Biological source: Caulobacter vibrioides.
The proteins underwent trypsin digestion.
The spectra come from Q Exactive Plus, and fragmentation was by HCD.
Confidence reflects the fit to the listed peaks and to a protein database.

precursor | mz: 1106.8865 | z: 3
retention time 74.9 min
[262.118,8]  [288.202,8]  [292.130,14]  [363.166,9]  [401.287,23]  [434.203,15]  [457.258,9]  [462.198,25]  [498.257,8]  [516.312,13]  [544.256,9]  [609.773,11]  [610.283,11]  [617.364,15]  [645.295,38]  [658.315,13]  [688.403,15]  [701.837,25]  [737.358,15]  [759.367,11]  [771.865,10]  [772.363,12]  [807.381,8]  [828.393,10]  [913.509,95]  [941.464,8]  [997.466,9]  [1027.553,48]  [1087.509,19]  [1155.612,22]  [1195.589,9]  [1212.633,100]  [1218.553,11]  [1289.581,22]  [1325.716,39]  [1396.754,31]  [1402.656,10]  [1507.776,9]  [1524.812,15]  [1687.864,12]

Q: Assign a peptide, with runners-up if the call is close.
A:
1. FGGAEPVTAEGAMALASAYQAIGQNPQATDLIR, probability 0.99

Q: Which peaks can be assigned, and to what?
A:
- y2, 288.202
- y3, 401.287
- y4, 516.312
- y5, 617.364
- y6, 688.403
- y8, 913.509
- y8++, 457.258
- y9, 1027.553
- y10, 1155.612
- y11, 1212.633
- y12, 1325.716
- y13, 1396.754
- y14, 1524.812
- y15, 1687.864
- b3, 262.118
- b5, 462.198
- b7, 658.315
- b8, 759.367
- b12, 1087.509
- b13, 1218.553
- b14, 1289.581
- b15, 1402.656
- y14-NH3, 1507.776
- a5, 434.203
- int. YQ, 292.130
- int. AYQ, 363.166
- int. PVTAE, 498.257

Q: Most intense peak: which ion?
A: m/z 1212.633 is labelled y11, which refers to the last 11 residues (GQNPQATDLIR), charge 1+.

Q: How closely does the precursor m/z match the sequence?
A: Expected m/z 1106.8856; deviation +0.8 ppm.